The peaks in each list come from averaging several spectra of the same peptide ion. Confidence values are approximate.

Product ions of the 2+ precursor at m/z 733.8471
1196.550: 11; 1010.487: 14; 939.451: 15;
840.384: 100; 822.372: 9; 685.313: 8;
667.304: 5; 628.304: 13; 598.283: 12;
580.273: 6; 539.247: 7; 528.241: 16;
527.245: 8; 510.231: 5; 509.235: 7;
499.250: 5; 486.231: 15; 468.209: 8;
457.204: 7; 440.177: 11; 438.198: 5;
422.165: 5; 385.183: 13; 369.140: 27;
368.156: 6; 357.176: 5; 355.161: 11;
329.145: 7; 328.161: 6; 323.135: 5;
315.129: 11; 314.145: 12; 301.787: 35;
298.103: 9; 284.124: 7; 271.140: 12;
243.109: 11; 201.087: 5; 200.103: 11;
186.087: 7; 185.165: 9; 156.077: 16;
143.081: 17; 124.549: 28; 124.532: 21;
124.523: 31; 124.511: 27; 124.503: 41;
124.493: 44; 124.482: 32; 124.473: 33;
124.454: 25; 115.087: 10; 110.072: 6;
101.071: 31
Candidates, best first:
#1 AAQGEAVPDAATAASH | 0.99
Mods: none
Formula: C60H95N19O24
Organism: Escherichia coli
Residues the ladder does not order: P8-D9
What each peak is: 101.07: immonium Q, 110.07: immonium H, 115.09: a2, 143.08: b2, 156.08: y1, 243.11: y2, 271.14: b3, 284.12: int PDA, 314.15: y3, 315.13: int QGE, 328.16: b4, 355.16: int PDAA, 357.18: int GEAV, 385.18: y4, 440.18: b5-NH3, 457.20: b5, 486.23: y5, 510.23: b6-H2O, 527.25: int PDAATA, 528.24: b6, 628.30: y7, 840.38: y9, 939.45: y10, 1010.49: y11, 1196.55: y13

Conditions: This sample is of Escherichia coli origin. Tandem mass spectra were obtained by HCD.